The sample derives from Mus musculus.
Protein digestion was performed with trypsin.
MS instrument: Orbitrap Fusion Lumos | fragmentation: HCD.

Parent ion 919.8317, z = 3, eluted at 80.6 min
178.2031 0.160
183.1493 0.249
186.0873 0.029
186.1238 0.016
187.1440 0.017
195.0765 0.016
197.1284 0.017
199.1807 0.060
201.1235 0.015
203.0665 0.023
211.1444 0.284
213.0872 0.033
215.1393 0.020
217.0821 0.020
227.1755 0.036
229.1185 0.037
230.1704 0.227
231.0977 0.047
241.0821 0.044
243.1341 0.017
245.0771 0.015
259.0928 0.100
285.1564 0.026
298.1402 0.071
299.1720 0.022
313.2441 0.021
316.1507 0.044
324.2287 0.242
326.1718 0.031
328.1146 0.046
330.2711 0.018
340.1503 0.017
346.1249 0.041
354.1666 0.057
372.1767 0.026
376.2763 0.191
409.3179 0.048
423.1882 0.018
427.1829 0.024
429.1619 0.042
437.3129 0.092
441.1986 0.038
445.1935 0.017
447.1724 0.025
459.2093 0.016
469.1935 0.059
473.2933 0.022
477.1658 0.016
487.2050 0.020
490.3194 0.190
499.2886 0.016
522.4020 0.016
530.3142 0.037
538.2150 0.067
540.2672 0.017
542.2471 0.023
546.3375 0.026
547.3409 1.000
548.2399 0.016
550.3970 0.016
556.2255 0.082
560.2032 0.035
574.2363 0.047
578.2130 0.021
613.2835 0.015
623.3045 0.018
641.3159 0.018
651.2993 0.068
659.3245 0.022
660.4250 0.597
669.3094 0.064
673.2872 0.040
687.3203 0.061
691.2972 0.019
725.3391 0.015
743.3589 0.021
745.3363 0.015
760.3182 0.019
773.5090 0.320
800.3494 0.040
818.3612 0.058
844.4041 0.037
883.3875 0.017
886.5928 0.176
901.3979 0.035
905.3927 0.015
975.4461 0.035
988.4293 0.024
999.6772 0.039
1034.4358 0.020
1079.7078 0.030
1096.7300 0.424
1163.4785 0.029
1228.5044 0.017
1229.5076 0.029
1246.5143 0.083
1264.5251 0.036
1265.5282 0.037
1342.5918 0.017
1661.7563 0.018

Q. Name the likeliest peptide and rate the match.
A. EELDSLMTDETIANVPILILGNK[TMT6plex], confident, 99%

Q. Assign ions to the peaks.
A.
* 183.1493 = PI-CO internal
* 186.0873 = AN internal
* 187.1440 = TI-CO internal
* 197.1284 = VP internal
* 199.1807 = IL-CO internal
* 201.1235 = SL internal
* 203.0665 = DS internal
* 211.1444 = PI internal
* 215.1393 = TI internal
* 217.0821 = TD internal
* 227.1755 = IL internal
* 229.1185 = LD internal
* 230.1704 = cleaved tag
* 231.0977 = a2
* 241.0821 = b2-H2O
* 243.1341 = EL internal
* 245.0771 = DE internal
* 259.0928 = b2
* 285.1564 = ANV internal
* 298.1402 = LDS-H2O internal
* 299.1720 = IAN internal
* 316.1507 = LDS internal
* 324.2287 = PIL internal
* 328.1146 = TDE-H2O internal
* 346.1249 = TDE internal
* 354.1666 = b3-H2O
* 372.1767 = b3
* 376.2763 = y1
* 437.3129 = PILI internal
* 445.1935 = ELDS internal
* 447.1724 = TDET internal
* 459.2093 = a4
* 469.1935 = b4-H2O
* 473.2933 = y2-NH3
* 477.1658 = MTDE internal
* 487.2050 = b4
* 490.3194 = y2
* 530.3142 = y3-NH3
* 547.3409 = y3
* 550.3970 = PILIL internal
* 556.2255 = b5-H2O
* 574.2363 = b5
* 659.3245 = a6
* 660.4250 = y4
* 669.3094 = b6-H2O
* 687.3203 = b6
* 773.5090 = y5
* 800.3494 = b7-H2O
* 818.3612 = b7
* 886.5928 = y6
* 901.3979 = b8-H2O
* 999.6772 = y7
* 1034.4358 = b9
* 1079.7078 = y8-NH3
* 1096.7300 = y8
* 1163.4785 = b10
* 1246.5143 = b11-H2O
* 1264.5251 = b11
* 1265.5282 = b11 isotope
* 1661.7563 = b15